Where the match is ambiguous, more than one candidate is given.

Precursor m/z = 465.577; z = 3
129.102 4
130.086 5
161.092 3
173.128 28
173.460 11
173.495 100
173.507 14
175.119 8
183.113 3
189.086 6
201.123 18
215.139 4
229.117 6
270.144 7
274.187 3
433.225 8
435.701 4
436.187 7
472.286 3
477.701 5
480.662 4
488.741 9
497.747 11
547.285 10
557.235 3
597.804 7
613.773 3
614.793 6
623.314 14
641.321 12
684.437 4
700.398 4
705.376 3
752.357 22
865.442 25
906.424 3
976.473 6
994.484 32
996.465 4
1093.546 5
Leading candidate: ISTVELEDFK[Carboxymethyl]R
Match probability: 70%
Runners-up: none
Neutral mass: 1393.709 Da
Identified fragments: internal ST-CO 161.092; a2 173.128; y1 175.119; b2-H2O 183.113; internal ST 189.086; b2 201.123; internal VE 229.117; y6²⁺ 433.225; y7-H2O²⁺ 488.741; y7²⁺ 497.747; y8²⁺ 547.285; y9²⁺ 597.804; y4 623.314; y10²⁺ 641.321; y5 752.357; y6 865.442; y7-H2O 976.473; y7 994.484; y8 1093.546

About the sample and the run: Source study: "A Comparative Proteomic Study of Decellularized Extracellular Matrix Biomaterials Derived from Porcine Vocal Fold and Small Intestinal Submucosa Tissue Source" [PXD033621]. Origin (species): Sus scrofa. Recorded for this sample: material: small intestinal submucosa; treatment: decellularized (commercial). Peptides were generated by digestion with trypsin. MS instrument: Orbitrap Fusion.